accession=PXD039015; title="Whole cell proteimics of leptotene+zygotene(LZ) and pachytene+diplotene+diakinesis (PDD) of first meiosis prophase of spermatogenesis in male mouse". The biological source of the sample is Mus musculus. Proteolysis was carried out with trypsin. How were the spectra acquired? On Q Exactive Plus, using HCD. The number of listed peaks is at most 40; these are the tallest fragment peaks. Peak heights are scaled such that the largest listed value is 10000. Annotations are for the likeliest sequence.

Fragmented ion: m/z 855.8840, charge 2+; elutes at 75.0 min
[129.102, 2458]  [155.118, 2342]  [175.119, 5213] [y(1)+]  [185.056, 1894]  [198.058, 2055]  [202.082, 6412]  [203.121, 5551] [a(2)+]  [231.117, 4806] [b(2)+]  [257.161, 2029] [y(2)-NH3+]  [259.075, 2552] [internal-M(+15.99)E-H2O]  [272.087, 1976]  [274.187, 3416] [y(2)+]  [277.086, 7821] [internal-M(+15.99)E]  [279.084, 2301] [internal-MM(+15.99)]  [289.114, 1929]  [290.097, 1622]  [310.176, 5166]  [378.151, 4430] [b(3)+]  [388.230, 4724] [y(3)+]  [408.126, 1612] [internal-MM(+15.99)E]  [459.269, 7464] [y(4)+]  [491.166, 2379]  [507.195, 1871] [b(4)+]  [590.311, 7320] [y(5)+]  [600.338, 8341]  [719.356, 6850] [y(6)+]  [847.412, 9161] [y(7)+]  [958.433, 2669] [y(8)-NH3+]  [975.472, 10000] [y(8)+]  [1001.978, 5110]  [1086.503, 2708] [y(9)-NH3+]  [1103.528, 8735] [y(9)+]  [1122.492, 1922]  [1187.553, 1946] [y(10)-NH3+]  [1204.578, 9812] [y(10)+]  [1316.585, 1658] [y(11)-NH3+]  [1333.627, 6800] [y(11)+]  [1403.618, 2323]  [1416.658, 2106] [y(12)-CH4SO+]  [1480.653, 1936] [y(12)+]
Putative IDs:
* VMM(+15.99)ETQQQEMANVR - 0.99
Formula: C67H115N21O25S3
Precursor mass error: -0.0 ppm
Explained intensity: 73%
Bond coverage: 12 of 13
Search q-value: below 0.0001
Source protein: Synaptonemal complex protein 3 (Sycp3, P70281)
Location: 233-246
Residues whose order the peaks leave open: V1-M2